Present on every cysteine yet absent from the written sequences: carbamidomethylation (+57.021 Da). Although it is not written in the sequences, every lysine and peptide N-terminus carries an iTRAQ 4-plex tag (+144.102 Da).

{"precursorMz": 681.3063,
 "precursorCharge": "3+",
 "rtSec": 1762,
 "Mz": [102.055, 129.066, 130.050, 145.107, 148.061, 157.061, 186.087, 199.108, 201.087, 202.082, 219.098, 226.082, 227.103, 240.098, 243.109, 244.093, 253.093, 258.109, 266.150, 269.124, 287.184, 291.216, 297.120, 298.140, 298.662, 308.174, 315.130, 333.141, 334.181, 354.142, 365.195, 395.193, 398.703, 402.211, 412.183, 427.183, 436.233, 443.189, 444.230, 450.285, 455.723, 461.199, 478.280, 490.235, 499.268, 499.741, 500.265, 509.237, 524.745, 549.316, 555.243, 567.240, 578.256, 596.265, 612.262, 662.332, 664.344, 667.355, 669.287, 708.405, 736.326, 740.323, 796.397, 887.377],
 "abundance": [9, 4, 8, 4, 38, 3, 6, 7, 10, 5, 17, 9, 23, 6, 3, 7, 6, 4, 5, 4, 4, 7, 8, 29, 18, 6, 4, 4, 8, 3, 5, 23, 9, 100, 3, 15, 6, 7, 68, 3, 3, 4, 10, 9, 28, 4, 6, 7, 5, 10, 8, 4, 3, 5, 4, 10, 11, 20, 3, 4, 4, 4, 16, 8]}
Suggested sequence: AADPPAENSSAPEAEQGGAE, near certain
Mods: only the fixed ones | Error: -1.1 ppm | Intensity explained: 56% | Bonds covered: 10 of 19 | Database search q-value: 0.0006 | Taxon: Homo sapiens | Observed mass: 2040.897 Da
Assignments:
148.061 → y1
219.098 → y2
333.141 → y4
461.199 → y5
887.377 → y9
287.184 → b2
402.211 → b3
499.268 → b4
667.355 → b6
796.397 → b7
130.050 → y1-H2O
201.087 → y2-H2O
258.109 → y3-H2O
315.130 → y4-H2O
443.189 → y5-H2O
186.087 → internal GGA
243.109 → internal QGG
266.150 → internal PPA
298.140 → internal PAE
395.193 → internal PPAE
412.183 → internal PAEN
427.183 → internal PEAE
509.237 → internal PPAEN
555.243 → internal PEAEQ
596.265 → internal PPAENS
612.262 → internal PEAEQG
102.055 → immonium E

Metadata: The sample is from Homo sapiens. Experimental condition: strain: HCT116; material: cells; health: colorectal cancer; itraq mix: metastatic clone (116, 117) vs non-metastatic parent clone (114, 115). Proteins were digested with trypsin. Measured on LTQ Orbitrap Velos.